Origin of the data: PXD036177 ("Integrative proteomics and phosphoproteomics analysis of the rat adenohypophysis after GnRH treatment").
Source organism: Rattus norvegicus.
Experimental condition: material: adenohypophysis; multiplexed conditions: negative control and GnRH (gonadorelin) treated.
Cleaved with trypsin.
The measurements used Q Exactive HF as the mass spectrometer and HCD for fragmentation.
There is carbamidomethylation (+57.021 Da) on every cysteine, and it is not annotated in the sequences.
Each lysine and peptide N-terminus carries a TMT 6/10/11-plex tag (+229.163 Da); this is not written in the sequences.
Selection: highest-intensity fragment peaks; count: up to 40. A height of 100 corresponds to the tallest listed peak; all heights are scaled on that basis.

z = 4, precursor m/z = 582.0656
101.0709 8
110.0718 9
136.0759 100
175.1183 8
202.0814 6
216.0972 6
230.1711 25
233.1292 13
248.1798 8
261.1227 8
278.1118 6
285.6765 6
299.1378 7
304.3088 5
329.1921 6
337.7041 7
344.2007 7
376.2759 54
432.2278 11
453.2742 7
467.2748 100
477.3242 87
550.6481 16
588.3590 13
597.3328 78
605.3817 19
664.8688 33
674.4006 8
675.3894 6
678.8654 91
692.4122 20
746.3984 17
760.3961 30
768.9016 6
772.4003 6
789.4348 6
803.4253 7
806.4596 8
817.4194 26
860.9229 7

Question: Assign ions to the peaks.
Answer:
m/z 101.0709: Imm-Q
m/z 136.0759: Imm-Y
m/z 202.0814: NS internal
m/z 216.0972: SQ internal
m/z 230.1711: intact tag
m/z 233.1292: PY-28 internal
m/z 261.1227: PY internal
m/z 278.1118: YN internal
m/z 337.7041: y4-18^2
m/z 376.2759: y1
m/z 432.2278: b2
m/z 467.2748: b5^2
m/z 477.3242: y2
m/z 588.3590: y3-17
m/z 597.3328: b7^2
m/z 605.3817: y3
m/z 674.4006: y4-18
m/z 675.3894: y4-17
m/z 678.8654: b8^2
m/z 692.4122: y4
m/z 760.3961: b9^2
m/z 789.4348: y5-17
m/z 806.4596: y5
m/z 817.4194: b10^2

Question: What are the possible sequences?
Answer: SDSGKPYYYNSQTK (0.99)

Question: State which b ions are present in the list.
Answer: b2, b5, b7, b8, b9 and b10.

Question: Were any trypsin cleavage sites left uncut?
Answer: Zero.

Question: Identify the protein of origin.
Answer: Pre-mRNA processing factor 40 homolog A (Prpf40a, A0A8I5ZVY5), residues 269 to 282.